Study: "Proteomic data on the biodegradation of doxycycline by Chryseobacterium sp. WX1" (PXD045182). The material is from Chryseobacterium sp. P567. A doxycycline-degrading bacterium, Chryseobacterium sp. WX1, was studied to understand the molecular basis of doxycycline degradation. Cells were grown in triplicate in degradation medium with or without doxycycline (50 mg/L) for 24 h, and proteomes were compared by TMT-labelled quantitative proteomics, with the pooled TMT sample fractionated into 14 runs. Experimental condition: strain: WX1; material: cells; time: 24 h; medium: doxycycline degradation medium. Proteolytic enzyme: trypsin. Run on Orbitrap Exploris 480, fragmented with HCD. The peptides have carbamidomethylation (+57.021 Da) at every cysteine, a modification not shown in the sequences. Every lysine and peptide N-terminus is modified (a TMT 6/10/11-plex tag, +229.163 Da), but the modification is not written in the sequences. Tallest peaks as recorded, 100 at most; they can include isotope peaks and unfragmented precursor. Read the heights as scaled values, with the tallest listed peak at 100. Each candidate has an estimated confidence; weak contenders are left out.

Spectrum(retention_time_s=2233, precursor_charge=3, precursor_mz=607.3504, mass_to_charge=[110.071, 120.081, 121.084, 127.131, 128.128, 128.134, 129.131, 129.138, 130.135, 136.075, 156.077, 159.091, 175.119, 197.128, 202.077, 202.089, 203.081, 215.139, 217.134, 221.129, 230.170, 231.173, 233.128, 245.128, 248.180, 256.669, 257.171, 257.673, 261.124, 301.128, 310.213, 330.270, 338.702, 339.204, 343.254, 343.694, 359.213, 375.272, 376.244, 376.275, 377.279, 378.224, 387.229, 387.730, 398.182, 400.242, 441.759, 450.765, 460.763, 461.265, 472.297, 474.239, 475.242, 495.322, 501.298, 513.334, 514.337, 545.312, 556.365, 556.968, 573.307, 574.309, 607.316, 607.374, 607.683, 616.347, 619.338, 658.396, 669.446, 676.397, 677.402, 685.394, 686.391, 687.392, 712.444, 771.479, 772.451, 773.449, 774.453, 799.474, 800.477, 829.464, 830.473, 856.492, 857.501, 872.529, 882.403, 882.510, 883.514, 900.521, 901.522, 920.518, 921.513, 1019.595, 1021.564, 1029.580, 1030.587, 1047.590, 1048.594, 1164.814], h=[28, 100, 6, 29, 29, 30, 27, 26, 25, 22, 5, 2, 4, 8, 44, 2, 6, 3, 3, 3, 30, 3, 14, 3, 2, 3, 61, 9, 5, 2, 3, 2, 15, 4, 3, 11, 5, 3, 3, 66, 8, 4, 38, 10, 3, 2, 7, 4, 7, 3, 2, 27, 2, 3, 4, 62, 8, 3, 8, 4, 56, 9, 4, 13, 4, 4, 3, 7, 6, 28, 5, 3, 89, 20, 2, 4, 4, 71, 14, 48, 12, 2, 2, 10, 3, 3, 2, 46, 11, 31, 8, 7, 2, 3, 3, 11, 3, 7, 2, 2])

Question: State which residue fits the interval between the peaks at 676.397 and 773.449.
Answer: For a gap of 97.052, the match is proline (P), with residue mass 97.053.

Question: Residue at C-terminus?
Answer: That is lysine (K).

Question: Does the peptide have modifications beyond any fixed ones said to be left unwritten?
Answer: No modification to report.

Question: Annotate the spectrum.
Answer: 110.071 (immonium H), 120.081 (immonium F), 121.084 (immonium F 13C), 127.131 (tag reporter), 128.128 (tag reporter), 128.134 (tag reporter), 129.131 (tag reporter), 129.138 (tag reporter), 130.135 (tag reporter), 136.075 (immonium Y), 197.128 (internal-LT-H2O), 215.139 (internal-LT), 217.134 (internal-FP-CO), 230.170 (whole tag), 231.173 (whole tag 13C), 233.128 (internal-PY-CO), 245.128 (internal-FP), 257.171 (y2(2+)), 257.673 (y2(2+) 13C), 261.124 (internal-PY), 301.128 (internal-YH), 338.702 (y3(2+)), 339.204 (y3(2+) 13C), 359.213 (b1), 376.275 (y1), 377.279 (y1 13C), 387.229 (y4(2+)), 387.730 (y4(2+) 13C), 398.182 (internal-PYH), 460.763 (y5(2+)), 461.265 (y5(2+) 13C), 474.239 (b2), 475.242 (b2 13C), 495.322 (y2-H2O), 513.334 (y2), 514.337 (y2 13C), 545.312 (a3), 573.307 (b3), 574.309 (b3 13C), 658.396 (a4), 676.397 (y3), 677.402 (y3 13C), 686.391 (b4), 687.392 (b4 13C), 771.479 (a5), 773.449 (y4), 774.453 (y4 13C), 799.474 (b5), 800.477 (b5 13C), 872.529 (a6), 882.510 (b6-H2O), 883.514 (b6-H2O 13C), 900.521 (b6), 901.522 (b6 13C), 920.518 (y5), 921.513 (y5 13C), 1019.595 (a7), 1021.564 (y6), 1029.580 (b7-H2O), 1030.587 (b7-H2O 13C), 1047.590 (b7), 1048.594 (b7 13C)

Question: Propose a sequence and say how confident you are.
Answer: EDVLLTFPYHK - almost certain, 99%

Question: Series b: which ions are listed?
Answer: b1, b2, b3, b4, b5, b6 and b7.

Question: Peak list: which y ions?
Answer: y1, y2, y3, y4, y5 and y6.

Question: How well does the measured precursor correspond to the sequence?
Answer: Calculation gives m/z 607.3501, hence an error of +0.4 ppm.

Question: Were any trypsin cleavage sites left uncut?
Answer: No.